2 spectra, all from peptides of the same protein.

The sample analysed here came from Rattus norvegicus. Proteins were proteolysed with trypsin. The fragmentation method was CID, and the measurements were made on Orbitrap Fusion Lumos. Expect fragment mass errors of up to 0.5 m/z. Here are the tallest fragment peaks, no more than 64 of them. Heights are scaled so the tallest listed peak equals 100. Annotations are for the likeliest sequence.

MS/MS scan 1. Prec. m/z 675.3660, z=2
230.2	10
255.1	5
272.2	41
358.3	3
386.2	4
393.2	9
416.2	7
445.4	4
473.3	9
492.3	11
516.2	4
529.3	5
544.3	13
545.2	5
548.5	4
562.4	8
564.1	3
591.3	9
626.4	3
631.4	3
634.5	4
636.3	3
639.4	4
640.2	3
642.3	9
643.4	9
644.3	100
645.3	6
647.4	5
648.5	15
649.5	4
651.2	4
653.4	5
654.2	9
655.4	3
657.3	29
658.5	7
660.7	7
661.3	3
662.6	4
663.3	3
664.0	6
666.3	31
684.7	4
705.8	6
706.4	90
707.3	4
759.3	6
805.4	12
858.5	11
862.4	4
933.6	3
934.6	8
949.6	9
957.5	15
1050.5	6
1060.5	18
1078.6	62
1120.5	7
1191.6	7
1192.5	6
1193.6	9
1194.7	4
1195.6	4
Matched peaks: 272.2 = y2 +PR; 644.3 = y6; 759.3 = y7 +D; 858.5 = y8 +V; 957.5 = y9 +V; 393.2 = b1 +(tmt)-Y; 492.3 = b2 +V; 591.3 = b3 +V; 706.4 = b4 +D; 805.4 = b5 +V; 862.4 = b6 +G; 949.6 = b7 +S; 1078.6 = b8 +E; 255.1 = y2-NH3; 626.4 = y6-H2O; 1060.5 = b8-H2O; 666.3 = parent-H2O(2+); 645.3 = y6 M+1; 707.3 = b4 M+1
Proposed sequence: (tmt)-YVVDVGSEPR (high)

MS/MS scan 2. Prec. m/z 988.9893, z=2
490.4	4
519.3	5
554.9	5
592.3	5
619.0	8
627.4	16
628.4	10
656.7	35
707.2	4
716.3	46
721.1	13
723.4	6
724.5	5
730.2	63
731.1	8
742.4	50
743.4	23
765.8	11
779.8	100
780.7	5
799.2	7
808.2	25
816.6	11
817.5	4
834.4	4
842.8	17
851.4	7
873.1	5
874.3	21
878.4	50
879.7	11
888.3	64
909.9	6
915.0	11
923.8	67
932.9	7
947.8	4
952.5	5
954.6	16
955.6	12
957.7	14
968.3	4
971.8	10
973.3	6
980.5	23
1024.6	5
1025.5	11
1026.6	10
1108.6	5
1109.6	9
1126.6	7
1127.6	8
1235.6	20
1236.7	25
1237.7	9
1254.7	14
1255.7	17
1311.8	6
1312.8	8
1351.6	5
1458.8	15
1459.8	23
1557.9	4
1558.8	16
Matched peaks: 519.3 = y5; 723.4 = y7 +GF; 851.4 = y8 +Q; 952.5 = y9 +T; 1235.6 = y12 +PDA; 490.4 = b2 +(tmt)-FL; 627.4 = b3 +H; 742.4 = b4 +D; 954.6 = b6 +PD; 1025.5 = b7 +A; 1126.6 = b8 +T; 1254.7 = b9 +Q; 1311.8 = b10 +G; 656.7 = b10(2+); 1458.8 = b11 +F; 730.2 = b11(2+); 1557.9 = b12 +V; 779.8 = b12(2+); 808.2 = b13(2+) +G; 888.3 = b14(2+) +C(cam); 923.8 = b15(2+) +A; 834.4 = y8-NH3; 1108.6 = b8-H2O; 1236.7 = b9-H2O; 743.4 = b4 M+1; 955.6 = b6 M+1; 1237.7 = b9-H2O M+1
Proposed sequence: (tmt)-FLHDPDATQGFVGC(cam)AL (high)

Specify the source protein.
Methanethiol oxidase (Selenbp1, Q8VIF7).

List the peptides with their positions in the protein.
YVVDVGSEPR (105-114), FLHDPDATQGFVGCAL (255-270).

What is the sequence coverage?
The sequence coverage is 26 of 472 residues, equal to 6%.